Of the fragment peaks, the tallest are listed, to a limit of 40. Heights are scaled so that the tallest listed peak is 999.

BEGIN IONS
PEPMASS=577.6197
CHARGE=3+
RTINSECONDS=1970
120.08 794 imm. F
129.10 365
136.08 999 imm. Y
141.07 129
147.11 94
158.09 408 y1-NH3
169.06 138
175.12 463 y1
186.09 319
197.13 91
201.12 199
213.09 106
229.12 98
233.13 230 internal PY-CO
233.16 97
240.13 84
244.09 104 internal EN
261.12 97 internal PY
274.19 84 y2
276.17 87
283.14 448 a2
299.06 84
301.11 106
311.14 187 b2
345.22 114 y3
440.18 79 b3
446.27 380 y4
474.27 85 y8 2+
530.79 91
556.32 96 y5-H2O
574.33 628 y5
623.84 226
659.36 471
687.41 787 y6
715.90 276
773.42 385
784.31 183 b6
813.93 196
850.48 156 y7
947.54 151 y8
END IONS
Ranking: {"FYETENPYLQTAVR": "99%"}
Molecular formula: C79H115N19O25; Precursor mass error: +3.5 ppm; Matched intensity: 64%; Backbone bonds with an ion: 10 of 13; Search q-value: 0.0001; From protein: Iron-sulfur cluster carrier protein (apbC, A0AAQ2Z8T2); Position in protein: 264-277; Taxon: Roseburia intestinalis; Observed mass: 1729.837 Da; Residues whose order the peaks leave open: F1-Y2, T4-N6

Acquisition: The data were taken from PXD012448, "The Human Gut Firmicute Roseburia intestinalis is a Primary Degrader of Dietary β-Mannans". This sample is of Roseburia intestinalis L1-82 origin. Conditions of this sample: strain: L1-82; genome: PRJNA30005; medium: YCFA with 0.5% glucose; time: mid-exponential phase. Digested with trypsin. Fragment spectra were generated by HCD and measured on Q Exactive.